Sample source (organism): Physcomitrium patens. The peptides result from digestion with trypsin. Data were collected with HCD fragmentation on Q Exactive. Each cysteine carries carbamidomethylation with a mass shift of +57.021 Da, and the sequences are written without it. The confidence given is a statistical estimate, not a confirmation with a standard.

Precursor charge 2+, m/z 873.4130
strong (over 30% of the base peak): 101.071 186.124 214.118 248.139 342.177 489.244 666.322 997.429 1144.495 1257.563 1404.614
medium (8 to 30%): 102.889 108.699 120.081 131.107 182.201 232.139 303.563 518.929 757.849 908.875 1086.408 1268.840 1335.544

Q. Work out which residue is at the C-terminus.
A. That is arginine (R).

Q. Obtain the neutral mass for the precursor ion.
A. First m/z − 1.00728, then × 2: 1744.811 Da.

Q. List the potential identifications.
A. NVQFIFSEDFGTEGR
Estimated confidence: very strong

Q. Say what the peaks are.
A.
101.071,imm(Q)
120.081,imm(F)
186.124,a2
214.118,b2
232.139,y2
342.177,b3
489.244,b4
666.322,y6
757.849,y13-H2O(2+)
997.429,y9
1144.495,y10
1257.563,y11

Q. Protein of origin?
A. Glucose-6-phosphate 1-dehydrogenase (LOC112291715, A0A7I4AMX3), residues 322 to 336 (not unique: other genes encoding it, 2).

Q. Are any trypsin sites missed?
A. There are none.

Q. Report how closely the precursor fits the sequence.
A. By calculation the m/z is 873.4101, which means an error of +3.3 ppm.

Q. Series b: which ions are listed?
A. b2, b3 and b4.